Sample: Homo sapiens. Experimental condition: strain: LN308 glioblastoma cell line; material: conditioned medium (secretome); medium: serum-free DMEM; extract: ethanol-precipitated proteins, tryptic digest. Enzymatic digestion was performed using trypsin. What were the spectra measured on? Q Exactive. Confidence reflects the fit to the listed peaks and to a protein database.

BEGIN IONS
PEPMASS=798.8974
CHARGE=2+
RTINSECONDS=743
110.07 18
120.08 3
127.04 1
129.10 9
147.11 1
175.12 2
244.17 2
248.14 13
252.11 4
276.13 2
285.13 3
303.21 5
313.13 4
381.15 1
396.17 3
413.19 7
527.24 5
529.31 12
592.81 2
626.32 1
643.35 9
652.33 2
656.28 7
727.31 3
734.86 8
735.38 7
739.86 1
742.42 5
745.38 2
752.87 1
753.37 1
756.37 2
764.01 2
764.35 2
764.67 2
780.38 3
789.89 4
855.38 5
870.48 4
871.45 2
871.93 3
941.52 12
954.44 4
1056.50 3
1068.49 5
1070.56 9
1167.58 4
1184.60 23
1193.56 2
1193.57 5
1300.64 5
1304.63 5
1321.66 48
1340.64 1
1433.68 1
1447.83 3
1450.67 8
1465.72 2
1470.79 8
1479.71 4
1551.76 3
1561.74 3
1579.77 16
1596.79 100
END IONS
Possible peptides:
* [Carbamidomethyl]-AFHNEAQVNPERK, 70%
Measured neutral mass: 1595.780 Da
Fragment annotation: [(1596.79, "precursor+"), (1321.66, "y11+"), (1184.60, "y10+"), (110.07, "imm(H)"), (248.14, "a2+"), (529.31, "y4+"), (941.52, "y8+"), (643.35, "y5+"), (1070.56, "y9+"), (129.10, "y1-H2O+"), (1450.67, "b12+"), (413.19, "b3+"), (656.28, "b5+"), (527.24, "b4+"), (855.38, "b7+"), (1304.63, "y11-NH3+"), (1068.49, "b9+"), (303.21, "y2+"), (742.42, "y6+"), (954.44, "b8+"), (870.48, "y7+"), (252.11, "internal-HN"), (789.89, "precursor-H2O++"), (1167.58, "y10-NH3+"), (285.13, "internal-FH"), (120.08, "imm(F)"), (592.81, "y10++"), (276.13, "b2+"), (652.33, "y11-H2O++"), (147.11, "y1+"), (626.32, "y5-NH3+"), (381.15, "internal-HNE")]